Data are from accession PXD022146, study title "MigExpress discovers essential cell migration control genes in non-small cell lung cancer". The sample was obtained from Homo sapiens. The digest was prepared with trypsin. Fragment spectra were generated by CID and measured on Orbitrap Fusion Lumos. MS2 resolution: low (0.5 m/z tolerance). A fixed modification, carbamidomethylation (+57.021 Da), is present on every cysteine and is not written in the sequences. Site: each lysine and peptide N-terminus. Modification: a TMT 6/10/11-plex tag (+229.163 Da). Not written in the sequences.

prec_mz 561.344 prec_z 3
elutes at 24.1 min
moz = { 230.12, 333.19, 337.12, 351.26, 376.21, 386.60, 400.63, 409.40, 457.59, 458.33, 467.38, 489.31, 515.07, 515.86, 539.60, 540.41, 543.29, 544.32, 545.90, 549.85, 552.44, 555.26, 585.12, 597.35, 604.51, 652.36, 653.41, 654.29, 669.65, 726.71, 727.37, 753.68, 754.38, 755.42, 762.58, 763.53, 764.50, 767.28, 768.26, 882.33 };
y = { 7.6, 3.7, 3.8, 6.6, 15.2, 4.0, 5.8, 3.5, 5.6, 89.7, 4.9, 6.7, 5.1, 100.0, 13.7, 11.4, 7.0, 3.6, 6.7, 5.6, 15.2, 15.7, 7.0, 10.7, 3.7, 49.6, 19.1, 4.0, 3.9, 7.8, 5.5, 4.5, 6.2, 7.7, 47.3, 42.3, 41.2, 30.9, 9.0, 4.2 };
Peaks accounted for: y1 +K 376.21, y2 +I 489.31, y3 +Y 652.36, y4 +D 767.28, y5 +D 882.33, b2²⁺ +NK 351.26, b4²⁺ +VD 458.33, b5²⁺ +D 515.86, b6²⁺ +Y 597.35, parent-H2O³⁺ 555.26, y3+i 653.41, y4+i 768.26
Peptide candidates: {"NKVDDYIK": "99%"}
Modified residues: only the fixed ones
Theoretical neutral mass: 1681.0019 Da
Matched intensity: 55%
Protein: NEDD8-conjugating enzyme UBE2F (UBE2F, Q969M7)
Location: 174-181
Species: Homo sapiens
Neutral mass: 1681.010 Da